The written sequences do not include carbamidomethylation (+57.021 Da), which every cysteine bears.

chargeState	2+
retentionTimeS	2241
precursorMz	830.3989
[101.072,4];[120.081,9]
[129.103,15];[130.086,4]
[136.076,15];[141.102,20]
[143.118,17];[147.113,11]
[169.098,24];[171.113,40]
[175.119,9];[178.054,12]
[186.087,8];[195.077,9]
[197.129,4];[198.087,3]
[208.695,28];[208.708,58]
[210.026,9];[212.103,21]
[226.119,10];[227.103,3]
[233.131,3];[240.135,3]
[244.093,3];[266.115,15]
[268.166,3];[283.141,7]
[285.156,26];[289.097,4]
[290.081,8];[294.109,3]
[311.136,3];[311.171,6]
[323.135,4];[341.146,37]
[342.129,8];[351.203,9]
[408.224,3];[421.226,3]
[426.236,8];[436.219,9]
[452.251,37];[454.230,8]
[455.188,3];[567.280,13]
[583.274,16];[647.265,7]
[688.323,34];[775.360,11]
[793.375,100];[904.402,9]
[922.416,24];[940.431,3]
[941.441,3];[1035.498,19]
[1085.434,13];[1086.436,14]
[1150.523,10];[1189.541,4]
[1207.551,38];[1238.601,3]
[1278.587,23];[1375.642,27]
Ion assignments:
- y(1), 147.11
- y(3), 351.20
- y(4), 452.25
- y(5), 567.28
- y(7), 793.38
- y(8), 922.42
- y(9), 1035.50
- y(10), 1150.52
- y(11), 1207.55
- y(12), 1278.59
- y(13), 1375.64
- y(13)++, 688.32
- b(2), 171.11
- b(3), 285.16
- y(1)-H2O, 129.10
- y(1)-NH3, 130.09
- y(7)-H2O, 775.36
- y(8)-H2O, 904.40
- y(11)-H2O, 1189.54
- b(5)-NH3, 436.22
- a(2), 143.12
- internal PA-CO, 141.10
- internal PA, 169.10
- internal AN, 186.09
- internal NP, 212.10
- internal PAG, 226.12
- internal EP, 227.10
- internal AGD, 244.09
- internal ANP, 283.14
- internal PAGD, 341.15
- internal PED, 342.13
- internal PAGDL, 454.23
- internal PAGDLE, 583.27
- internal PEDTGF, 647.27
- imm F, 120.08
Peptide call: VANPAGDLEPEDTGFK (confidence 99%)
Error: +2.7 ppm; Matched intensity: 72%; Cleavages seen: 12 of 15; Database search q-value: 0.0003; Organism: Macrostomum lignano; Precursor neutral mass: 1658.783 Da

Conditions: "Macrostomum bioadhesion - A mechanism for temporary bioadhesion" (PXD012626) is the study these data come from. Sampled organism(s): Macrostomum lignano. Experimental condition: strain: DV1; material: tail tissue; extract: deglycosylated. Peptides were produced with trypsin as the protease. Mass spectrometer Q Exactive, fragmentation HCD.